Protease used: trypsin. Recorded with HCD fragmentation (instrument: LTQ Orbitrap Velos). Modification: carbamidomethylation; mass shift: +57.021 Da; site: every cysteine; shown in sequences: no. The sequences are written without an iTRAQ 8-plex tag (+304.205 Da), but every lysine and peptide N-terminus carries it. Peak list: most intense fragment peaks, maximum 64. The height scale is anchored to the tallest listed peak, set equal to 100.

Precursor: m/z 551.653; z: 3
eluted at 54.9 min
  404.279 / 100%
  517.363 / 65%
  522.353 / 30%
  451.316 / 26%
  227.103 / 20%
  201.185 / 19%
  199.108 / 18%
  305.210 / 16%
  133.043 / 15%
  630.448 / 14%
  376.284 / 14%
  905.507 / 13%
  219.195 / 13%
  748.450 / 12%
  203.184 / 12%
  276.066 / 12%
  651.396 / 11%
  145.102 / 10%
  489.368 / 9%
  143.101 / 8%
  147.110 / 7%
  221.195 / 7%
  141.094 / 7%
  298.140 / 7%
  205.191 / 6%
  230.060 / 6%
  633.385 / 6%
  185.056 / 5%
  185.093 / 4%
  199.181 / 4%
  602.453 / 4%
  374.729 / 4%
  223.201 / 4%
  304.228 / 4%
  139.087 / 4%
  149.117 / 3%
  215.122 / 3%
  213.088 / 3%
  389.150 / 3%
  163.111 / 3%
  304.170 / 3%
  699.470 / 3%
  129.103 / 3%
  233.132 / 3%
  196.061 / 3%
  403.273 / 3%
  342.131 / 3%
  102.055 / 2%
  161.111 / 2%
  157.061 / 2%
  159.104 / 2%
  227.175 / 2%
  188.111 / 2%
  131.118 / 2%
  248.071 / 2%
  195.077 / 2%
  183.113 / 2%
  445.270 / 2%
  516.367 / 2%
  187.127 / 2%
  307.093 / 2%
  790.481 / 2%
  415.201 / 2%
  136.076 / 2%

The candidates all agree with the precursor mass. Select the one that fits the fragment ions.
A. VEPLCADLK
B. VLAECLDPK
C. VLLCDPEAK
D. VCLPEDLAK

Final answer: C, VLLCDPEAK.

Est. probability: 0.99
Peaks accounted for:
| m/z | ion |
|---|---|
| 451.32 | y1 +K |
| 522.35 | y2 +A |
| 651.40 | y3 +E |
| 748.45 | y4 +P |
| 374.73 | y4²⁺ |
| 404.28 | b1 +V |
| 517.36 | b2 +L |
| 630.45 | b3 +L |
| 790.48 | b4 +C |
| 905.51 | b5 +D |
| 633.39 | y3-H2O |
| 376.28 | a1 |
| 489.37 | a2 |
| 602.45 | a3 |
| 185.09 | int(DP-CO) |
| 199.11 | int(PE-CO) |
| 199.18 | int(LL-CO) |
| 213.09 | int(DP) |
| 227.10 | int(PE) |
| 227.18 | int(LL) |
| 248.07 | int(CD-CO) |
| 276.07 | int(CD) |
| 298.14 | int(PEA) |
| 342.13 | int(DPE) |
| 389.15 | int(LCD) |
| 102.06 | imm. E |
| 133.04 | imm. C(cam) |
| 305.21 | intact tag |